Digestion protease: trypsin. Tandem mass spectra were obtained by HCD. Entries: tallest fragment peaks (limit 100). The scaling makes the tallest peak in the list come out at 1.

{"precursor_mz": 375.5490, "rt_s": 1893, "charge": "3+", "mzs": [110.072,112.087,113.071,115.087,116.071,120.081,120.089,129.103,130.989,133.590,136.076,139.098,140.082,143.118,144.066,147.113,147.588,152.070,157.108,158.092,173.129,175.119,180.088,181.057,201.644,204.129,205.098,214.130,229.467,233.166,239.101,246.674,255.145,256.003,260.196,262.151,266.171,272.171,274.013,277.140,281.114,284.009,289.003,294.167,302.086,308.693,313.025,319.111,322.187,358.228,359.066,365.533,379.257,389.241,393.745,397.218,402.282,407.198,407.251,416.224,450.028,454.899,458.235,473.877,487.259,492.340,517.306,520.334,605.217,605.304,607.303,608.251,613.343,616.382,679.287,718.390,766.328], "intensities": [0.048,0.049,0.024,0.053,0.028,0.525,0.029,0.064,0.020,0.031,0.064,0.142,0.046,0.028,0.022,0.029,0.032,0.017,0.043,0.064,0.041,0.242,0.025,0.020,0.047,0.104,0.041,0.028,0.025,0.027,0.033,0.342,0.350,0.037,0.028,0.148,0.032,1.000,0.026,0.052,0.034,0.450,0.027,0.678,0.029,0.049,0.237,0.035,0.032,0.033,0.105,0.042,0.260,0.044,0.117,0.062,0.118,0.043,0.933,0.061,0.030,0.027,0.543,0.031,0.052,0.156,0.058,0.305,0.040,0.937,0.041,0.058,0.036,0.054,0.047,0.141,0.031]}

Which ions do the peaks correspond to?
immonium H = 110.072 | immonium R-NH3 = 112.087 | immonium F = 120.081 | b2^2 = 147.588 | y1-H2O = 157.108 | y1-NH3 = 158.092 | y1 = 175.119 | b3^2 = 204.129 | FG internal = 205.098 | y2-NH3 = 255.145 | a2 = 266.171 | y2 = 272.171 | b2-NH3 = 277.140 | b2 = 294.167 | a3 = 379.257 | b3-H2O = 389.241 | b3 = 407.251 | y4 = 458.235 | a4 = 492.340 | b4 = 520.334 | y5 = 605.304 | y6 = 718.390

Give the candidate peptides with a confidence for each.
RHLIFGEPR
Match probability: 99%

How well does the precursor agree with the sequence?
From the calculated m/z, 375.5490, an error of +0.1 ppm follows.